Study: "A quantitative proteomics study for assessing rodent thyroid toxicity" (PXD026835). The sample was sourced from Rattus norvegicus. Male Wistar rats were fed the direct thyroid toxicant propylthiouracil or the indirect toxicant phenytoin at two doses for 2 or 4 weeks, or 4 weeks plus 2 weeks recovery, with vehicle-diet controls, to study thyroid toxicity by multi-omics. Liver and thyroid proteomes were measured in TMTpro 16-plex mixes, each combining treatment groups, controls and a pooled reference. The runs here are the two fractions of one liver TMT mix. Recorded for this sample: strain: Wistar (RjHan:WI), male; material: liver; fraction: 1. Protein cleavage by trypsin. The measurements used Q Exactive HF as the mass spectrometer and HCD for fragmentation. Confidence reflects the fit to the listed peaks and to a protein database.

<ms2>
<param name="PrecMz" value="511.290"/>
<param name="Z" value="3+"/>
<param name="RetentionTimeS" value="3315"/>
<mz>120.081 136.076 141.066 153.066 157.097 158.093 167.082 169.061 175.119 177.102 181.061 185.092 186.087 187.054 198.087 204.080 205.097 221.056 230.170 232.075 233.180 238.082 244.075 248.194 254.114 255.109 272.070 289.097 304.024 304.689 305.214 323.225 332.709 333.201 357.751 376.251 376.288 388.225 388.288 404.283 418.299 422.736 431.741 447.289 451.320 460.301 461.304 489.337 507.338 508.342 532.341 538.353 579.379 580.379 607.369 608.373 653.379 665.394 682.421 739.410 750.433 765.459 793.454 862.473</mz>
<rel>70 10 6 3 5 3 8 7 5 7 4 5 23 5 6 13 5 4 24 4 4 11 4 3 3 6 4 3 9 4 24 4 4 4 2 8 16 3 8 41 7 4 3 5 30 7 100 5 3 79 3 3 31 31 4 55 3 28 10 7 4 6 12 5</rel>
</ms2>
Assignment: [+304.2071]-VGFGQC[+57.0215]AGK[+304.2071]
Confidence in the match: very strong, 99%
Alternative assignments: nothing close
Mods: a TMTpro tag on the N-terminus, carbamidomethylation on C6 and a TMTpro tag on K9; Monoisotopic mass: 1530.8474 Da; Matched intensity: 71%; Bond coverage: 8 of 8; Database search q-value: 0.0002; Residues the ladder does not order: none
Fragment annotation:
451.320	y(1)
508.342	y(2)
579.379	y(3)
739.410	y(4)
404.283	b(1)
461.304	b(2)
608.373	b(3)
665.394	b(4)
793.454	b(5)
376.288	a(1)
580.379	a(3)
765.459	a(5)
158.093	int GQ-CO
177.102	int GF-CO
186.087	int GQ
204.080	int C[+57.0215]A-CO
205.097	int GF
232.075	int C[+57.0215]A
289.097	int QC[+57.0215]
120.081	immonium F
305.214	tag ion